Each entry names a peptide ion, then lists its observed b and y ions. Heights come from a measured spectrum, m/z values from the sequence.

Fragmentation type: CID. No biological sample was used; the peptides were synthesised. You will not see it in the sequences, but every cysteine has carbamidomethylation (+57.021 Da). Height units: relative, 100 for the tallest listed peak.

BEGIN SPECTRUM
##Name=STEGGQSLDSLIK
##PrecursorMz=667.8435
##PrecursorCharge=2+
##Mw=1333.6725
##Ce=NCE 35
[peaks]
260.197 <11> [y2]
318.130 <5> [b3]
373.281 <6> [y3]
375.151 <5> [b4]
432.173 <3> [b5]
460.313 <32> [y4]
560.231 <17> [b6]
573.804 <72> [y11(2+)]
575.340 <72> [y5]
624.328 <8> [y12(2+)]
647.263 <8> [b7]
688.424 <32> [y6]
760.347 <9> [b8]
775.456 <100> [y7]
875.374 <17> [b9]
903.515 <25> [y8]
960.536 <35> [y9]
962.406 <5> [b10]
1017.557 <94> [y10]
1075.490 <8> [b11]
1146.600 <32> [y11]
1188.574 <23> [b12]
END SPECTRUM

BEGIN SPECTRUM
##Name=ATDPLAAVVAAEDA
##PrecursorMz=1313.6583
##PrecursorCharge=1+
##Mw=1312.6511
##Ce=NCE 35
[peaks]
569.293 <2> [b6]
640.330 <5> [b7]
674.336 <3> [y7]
739.398 <32> [b8]
745.373 <2> [y8]
816.410 <1> [y9]
838.467 <51> [b9]
909.504 <53> [b10]
980.541 <64> [b11]
1026.547 <11> [y11]
1109.584 <100> [b12]
1224.611 <55> [b13]
END SPECTRUM

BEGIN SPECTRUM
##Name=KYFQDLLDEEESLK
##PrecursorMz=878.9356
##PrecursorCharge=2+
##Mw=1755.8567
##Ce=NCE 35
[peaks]
292.166 <7> [b2]
347.229 <19> [y3]
439.234 <12> [b3]
454.747 <2> [b7(2+)]
476.271 <17> [y4]
481.737 <1> [y8(2+)]
512.261 <1> [b8(2+)]
538.280 <2> [y9(2+)]
567.293 <6> [b4]
576.782 <74> [b9(2+)]
605.314 <27> [y5]
641.304 <4> [b10(2+)]
659.822 <4> [y11(2+)]
682.320 <54> [b5]
705.825 <4> [b11(2+)]
733.357 <9> [y12(2+)]
734.357 <94> [y6]
749.341 <7> [b12(2+)]
795.404 <33> [b6]
805.883 <8> [b13(2+)]
814.888 <16> [y13(2+)]
849.384 <91> [y7]
908.488 <35> [b7]
962.468 <89> [y8]
1023.515 <88> [b8]
1075.552 <100> [y9]
1152.557 <22> [b9]
1190.579 <83> [y10]
1281.600 <23> [b10]
1318.637 <39> [y11]
1410.642 <28> [b11]
1465.706 <99> [y12]
1497.674 <18> [b12]
1610.758 <21> [b13]
1628.769 <54> [y13]
END SPECTRUM

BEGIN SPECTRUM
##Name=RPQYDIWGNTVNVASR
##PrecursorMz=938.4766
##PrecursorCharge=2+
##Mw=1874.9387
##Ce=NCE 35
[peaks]
545.283 <4> [b4]
546.299 <4> [y5]
616.296 <4> [b10(2+)]
645.368 <4> [y6]
660.310 <73> [b5]
746.416 <4> [y7]
772.386 <7> [b13(2+)]
773.394 <9> [b6]
807.905 <5> [b14(2+)]
860.458 <5> [y8]
917.480 <11> [y9]
959.473 <7> [b7]
1016.495 <5> [b8]
1103.559 <11> [y10]
1130.538 <5> [b9]
1216.643 <100> [y11]
1231.585 <4> [b10]
1330.654 <5> [b11]
1331.670 <9> [y12]
1444.697 <4> [b12]
1494.734 <5> [y13]
1543.765 <4> [b13]
1614.802 <2> [b14]
1622.792 <5> [y14]
1701.834 <5> [b15]
1719.845 <12> [y15]
END SPECTRUM

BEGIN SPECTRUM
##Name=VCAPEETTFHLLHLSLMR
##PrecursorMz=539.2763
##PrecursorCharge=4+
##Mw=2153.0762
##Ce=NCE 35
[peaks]
260.106 <6> [b2]
331.143 <3> [b3]
456.592 <2> [y11(3+)]
490.275 <4> [y12(3+)]
506.276 <3> [y4]
512.582 <3> [b13(3+)]
560.326 <3> [y9(2+)]
608.654 <57> [y15(3+)]
619.360 <2> [y5]
632.333 <100> [y16(3+)]
684.384 <3> [y11(2+)]
686.281 <18> [b6]
734.908 <3> [y12(2+)]
768.369 <3> [b13(2+)]
799.430 <3> [y13(2+)]
863.951 <3> [y14(2+)]
912.477 <8> [y15(2+)]
END SPECTRUM

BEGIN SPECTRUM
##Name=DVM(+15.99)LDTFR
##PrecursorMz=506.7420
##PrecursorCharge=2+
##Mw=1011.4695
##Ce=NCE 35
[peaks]
175.119 <4> [y1]
215.103 <16> [b2]
322.187 <9> [y2]
362.138 <28> [b3]
399.694 <100> [y6(2+)]
423.235 <15> [y3]
449.229 <11> [y7(2+)]
475.222 <24> [b4]
538.262 <43> [y4]
590.249 <9> [b5]
651.346 <58> [y5]
691.297 <7> [b6]
798.381 <78> [y6]
838.365 <4> [b7]
END SPECTRUM

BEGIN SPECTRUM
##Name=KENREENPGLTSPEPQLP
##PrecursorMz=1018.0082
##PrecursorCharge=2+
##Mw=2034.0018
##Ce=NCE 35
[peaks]
454.266 <5> [y4]
657.331 <3> [b5]
680.361 <4> [y6]
726.857 <2> [b13(2+)]
767.393 <4> [y7]
786.374 <8> [b6]
791.379 <2> [b14(2+)]
839.905 <4> [b15(2+)]
868.441 <5> [y8]
889.439 <2> [y16(2+)]
900.417 <20> [b7]
903.935 <14> [b16(2+)]
953.961 <9> [y17(2+)]
960.477 <100> [b17(2+)]
981.525 <8> [y9]
997.470 <2> [b8]
1054.491 <3> [b9]
1135.599 <13> [y11]
1167.575 <11> [b10]
1249.642 <4> [y12]
1268.623 <6> [b11]
1355.655 <7> [b12]
1581.750 <15> [b14]
END SPECTRUM

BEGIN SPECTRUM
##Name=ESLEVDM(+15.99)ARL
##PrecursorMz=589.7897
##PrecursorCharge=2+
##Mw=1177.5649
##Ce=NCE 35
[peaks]
217.082 <1> [b2]
288.203 <14> [y2]
330.166 <2> [b3]
359.240 <15> [y3]
360.689 <3> [y6(2+)]
425.210 <5> [y7(2+)]
459.209 <11> [b4]
481.752 <30> [y8(2+)]
506.276 <19> [y4]
524.242 <40> [b9(2+)]
525.268 <6> [y9(2+)]
558.277 <11> [b5]
621.302 <100> [y5]
673.304 <4> [b6]
720.371 <67> [y6]
820.339 <4> [b7]
849.413 <28> [y7]
891.376 <4> [b8]
962.498 <7> [y8]
1047.478 <1> [b9]
END SPECTRUM

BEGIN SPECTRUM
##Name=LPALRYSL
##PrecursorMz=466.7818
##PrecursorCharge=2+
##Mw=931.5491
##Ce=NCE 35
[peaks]
211.144 <5> [b2]
282.181 <2> [b3]
361.713 <2> [y6(2+)]
401.235 <8> [b7(2+)]
410.240 <100> [y7(2+)]
538.298 <4> [y4]
551.366 <2> [b5]
651.382 <5> [y5]
714.430 <1> [b6]
722.420 <20> [y6]
801.462 <3> [b7]
819.472 <9> [y7]
END SPECTRUM

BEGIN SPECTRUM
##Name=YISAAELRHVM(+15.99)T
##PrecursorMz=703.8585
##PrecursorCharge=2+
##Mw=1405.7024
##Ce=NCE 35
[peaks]
267.101 <8> [y2]
277.155 <5> [b2]
364.187 <3> [b3]
366.169 <5> [y3]
486.750 <3> [y8(2+)]
503.228 <11> [y4]
506.261 <14> [b5]
521.277 <14> [b9(2+)]
522.269 <8> [y9(2+)]
565.785 <62> [y10(2+)]
570.812 <32> [b10(2+)]
622.327 <11> [y11(2+)]
635.304 <24> [b6]
644.329 <100> [b11(2+)]
659.329 <24> [y5]
772.413 <19> [y6]
901.456 <16> [y7]
904.489 <16> [b8]
972.493 <19> [y8]
1041.548 <16> [b9]
1043.530 <8> [y9]
1130.562 <27> [y10]
1140.616 <30> [b10]
END SPECTRUM

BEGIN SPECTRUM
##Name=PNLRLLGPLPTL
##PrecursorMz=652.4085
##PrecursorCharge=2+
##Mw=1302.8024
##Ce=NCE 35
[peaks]
233.150 <3> [y2]
325.187 <1> [b3]
330.202 <52> [y3]
431.269 <2> [b8(2+)]
443.286 <1> [y4]
481.288 <6> [b4]
487.811 <5> [b9(2+)]
490.319 <1> [y9(2+)]
536.337 <10> [b10(2+)]
540.339 <14> [y5]
546.861 <3> [y10(2+)]
586.861 <54> [b11(2+)]
594.372 <8> [b5]
597.361 <40> [y6]
603.882 <4> [y11(2+)]
707.456 <48> [b6]
710.445 <6> [y7]
764.478 <12> [b7]
823.529 <4> [y8]
861.531 <2> [b8]
974.615 <100> [b9]
979.630 <2> [y9]
1092.714 <3> [y10]
END SPECTRUM

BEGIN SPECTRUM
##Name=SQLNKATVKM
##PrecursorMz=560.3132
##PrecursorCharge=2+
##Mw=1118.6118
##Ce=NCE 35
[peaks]
216.098 <31> [b2]
278.153 <33> [y2]
329.182 <10> [b3]
372.206 <2> [b7(2+)]
377.222 <8> [y3]
396.226 <4> [y7(2+)]
421.740 <4> [b8(2+)]
443.225 <8> [b4]
452.768 <69> [y8(2+)]
478.269 <22> [y4]
485.788 <12> [b9(2+)]
516.797 <8> [y9(2+)]
549.307 <14> [y5]
571.320 <4> [b5]
642.357 <27> [b6]
677.401 <8> [y6]
743.405 <14> [b7]
791.444 <24> [y7]
842.473 <100> [b8]
904.528 <37> [y8]
970.568 <6> [b9]
END SPECTRUM

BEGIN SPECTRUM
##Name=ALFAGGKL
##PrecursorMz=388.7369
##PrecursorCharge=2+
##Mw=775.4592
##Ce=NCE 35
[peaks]
132.102 <4> [y1]
185.128 <32> [b2]
296.676 <36> [y6(2+)]
317.218 <4> [y3]
323.190 <2> [b7(2+)]
332.197 <23> [b3]
353.218 <1> [y7(2+)]
374.240 <38> [y4]
403.234 <19> [b4]
445.277 <32> [y5]
460.255 <4> [b5]
592.345 <100> [y6]
645.372 <16> [b7]
END SPECTRUM